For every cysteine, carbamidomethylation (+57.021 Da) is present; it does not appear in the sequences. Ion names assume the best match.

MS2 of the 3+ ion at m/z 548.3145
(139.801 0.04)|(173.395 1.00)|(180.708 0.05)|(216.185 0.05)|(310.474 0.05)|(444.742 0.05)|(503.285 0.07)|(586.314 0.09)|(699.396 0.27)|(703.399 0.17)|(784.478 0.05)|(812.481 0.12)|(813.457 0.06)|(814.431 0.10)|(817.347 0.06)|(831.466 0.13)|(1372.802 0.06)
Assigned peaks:
y5	503.285
y7 +SL	703.399
y8 +Q	831.466
b6	586.314
b7 +L	699.396
b8 +L	812.481
y8-H2O	813.457
y8-NH3	814.431
Proposed peptide: RAGPFGLLQSLADGIK (0.90)
PTMs: none; Elemental formula: C74H123N21O21; Theoretical neutral mass: 1641.9202 Da; Error: +0.9 ppm; Share of listed intensity explained: 42%; Backbone bonds with an ion: 5 of 15; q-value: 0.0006; Source protein: NADH-quinone oxidoreductase subunit H (nqo8, A0A0D8FWK4); Residues: 56-71; Species: Ferrimicrobium acidiphilum; Measured neutral mass: 1641.922 Da; Specificity: one end was not made by the enzyme; Order taken from the database: R1-G6, S10-L11, A12-K16

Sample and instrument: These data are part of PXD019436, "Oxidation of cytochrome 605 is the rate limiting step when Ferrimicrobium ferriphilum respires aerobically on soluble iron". Sample origin: Ferrimicrobium acidiphilum DSM 19497. Experimental condition: run type: fraction series; strain: DSM 19497; material: cells; fraction: basic reverse phase fraction 07. enzyme=trypsin. Acquisition: HCD on Orbitrap Fusion.